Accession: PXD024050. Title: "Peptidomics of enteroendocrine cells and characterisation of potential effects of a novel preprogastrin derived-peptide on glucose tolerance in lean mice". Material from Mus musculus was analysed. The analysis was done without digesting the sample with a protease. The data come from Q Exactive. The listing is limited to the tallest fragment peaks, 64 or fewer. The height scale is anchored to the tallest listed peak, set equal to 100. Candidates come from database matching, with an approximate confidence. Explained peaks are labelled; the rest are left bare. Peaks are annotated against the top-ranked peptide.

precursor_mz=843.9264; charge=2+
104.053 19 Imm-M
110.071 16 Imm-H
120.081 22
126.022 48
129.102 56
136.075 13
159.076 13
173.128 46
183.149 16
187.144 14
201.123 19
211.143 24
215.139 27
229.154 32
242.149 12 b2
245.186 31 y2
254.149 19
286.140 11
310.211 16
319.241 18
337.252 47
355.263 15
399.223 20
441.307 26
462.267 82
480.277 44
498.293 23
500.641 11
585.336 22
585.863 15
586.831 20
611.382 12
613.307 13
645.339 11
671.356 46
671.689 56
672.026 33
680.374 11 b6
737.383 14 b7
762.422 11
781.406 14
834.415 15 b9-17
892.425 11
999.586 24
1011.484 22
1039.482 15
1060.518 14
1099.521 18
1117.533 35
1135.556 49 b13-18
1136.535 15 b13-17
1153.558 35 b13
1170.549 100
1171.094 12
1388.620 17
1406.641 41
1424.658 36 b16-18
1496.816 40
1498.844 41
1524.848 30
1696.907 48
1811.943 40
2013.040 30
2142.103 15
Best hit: QLTHSLGGGTGSGMGTLL [good]
Modified residues: none
Chemical formula: C70H119N21O25S
Theoretical neutral mass: 1685.8407 Da
Precursor mass error: -1.4 ppm
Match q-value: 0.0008
Measured neutral mass: 1685.838 Da